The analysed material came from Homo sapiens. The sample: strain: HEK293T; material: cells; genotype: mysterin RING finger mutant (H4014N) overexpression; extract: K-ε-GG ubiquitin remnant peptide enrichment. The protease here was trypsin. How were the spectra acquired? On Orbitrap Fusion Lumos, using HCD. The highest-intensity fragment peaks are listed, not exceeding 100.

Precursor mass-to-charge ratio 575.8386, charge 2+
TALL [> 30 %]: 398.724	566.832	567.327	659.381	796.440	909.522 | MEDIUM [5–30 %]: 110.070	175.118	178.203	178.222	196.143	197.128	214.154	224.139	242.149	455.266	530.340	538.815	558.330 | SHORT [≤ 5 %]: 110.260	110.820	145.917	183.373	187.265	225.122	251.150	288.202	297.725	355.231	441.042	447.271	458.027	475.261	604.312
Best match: QLLHEK(+114.04)IR - 99%
Modified residues: a diglycine remnant of ubiquitin on K6
Chemical formula: C50H87N17O14
Share of listed intensity explained: 84%
Cleavages seen: 6 of 7
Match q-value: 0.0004
Protein match: ATP-binding cassette sub-family E member 1 (ABCE1, P61221)
Taxon: Homo sapiens
Stretches of unproven order: Q1-L2
What each peak is:
- 110.070: Imm-H
- 175.118: y1
- 214.154: a2
- 224.139: b2-H2O
- 225.122: b2-NH3
- 242.149: b2
- 251.150: internal LH
- 288.202: y2
- 355.231: b3
- 398.724: y5^2
- 455.266: y6^2
- 475.261: b4-NH3
- 530.340: y3
- 566.832: p-H2O^2
- 567.327: p-NH3^2
- 604.312: b5-NH3
- 659.381: y4
- 796.440: y5
- 909.522: y6